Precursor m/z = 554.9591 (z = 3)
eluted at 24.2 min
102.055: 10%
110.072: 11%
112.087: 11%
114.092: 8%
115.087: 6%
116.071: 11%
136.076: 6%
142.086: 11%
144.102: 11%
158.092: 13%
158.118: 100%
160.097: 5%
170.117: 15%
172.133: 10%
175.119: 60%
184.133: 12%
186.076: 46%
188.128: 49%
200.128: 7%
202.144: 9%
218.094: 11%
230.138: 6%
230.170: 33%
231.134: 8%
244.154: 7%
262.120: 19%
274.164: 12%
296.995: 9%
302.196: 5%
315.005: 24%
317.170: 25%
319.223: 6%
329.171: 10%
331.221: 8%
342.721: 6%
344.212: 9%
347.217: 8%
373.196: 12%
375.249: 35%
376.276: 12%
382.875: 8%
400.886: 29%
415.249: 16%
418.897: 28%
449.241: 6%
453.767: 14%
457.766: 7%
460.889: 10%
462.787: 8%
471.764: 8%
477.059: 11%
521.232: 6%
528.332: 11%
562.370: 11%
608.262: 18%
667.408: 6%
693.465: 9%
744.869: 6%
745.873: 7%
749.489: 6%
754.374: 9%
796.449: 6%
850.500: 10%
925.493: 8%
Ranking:
1) (+229.16)-NALREEISGSSDR | 0.99
Calculated monoisotopic mass: 1661.8536 Da | Intensity explained: 24% | Protein: Bridge-like lipid transfer protein family member 1 (Bltp1, A2AAE1) | Neutral mass: 1661.855 Da | Order not shown by the fragments: G9-D12
Annotated peaks: 175.119 y1+ | 230.170 intact tag | 608.262 y6+ | 415.249 b2+ | 158.092 y1-NH3+ | 528.332 b3+ | 112.087 imm R-NH3 | 102.055 imm E | 344.212 b1+ | 471.764 b6++ | 925.493 b6-NH3+ | 342.721 b4++ | 667.408 b4-NH3+ | 796.449 b5-NH3+ | 744.869 b12++ | 521.232 y5+

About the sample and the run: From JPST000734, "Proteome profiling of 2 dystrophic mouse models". This one is from Mus musculus. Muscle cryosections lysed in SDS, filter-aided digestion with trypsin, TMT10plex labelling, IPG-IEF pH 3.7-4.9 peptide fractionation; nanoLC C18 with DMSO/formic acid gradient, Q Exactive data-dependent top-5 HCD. The sample: strain: C57BL/6 background; material: tibialis anterior muscle; health: mixed: healthy and Duchenne muscular dystrophy models; multiplexed genotypes: wild type, mdx, mdx52 (3 mice each); fraction: IEF fraction 57. Digestion protease: trypsin. Tandem mass spectra were obtained on Q Exactive by means of HCD fragmentation.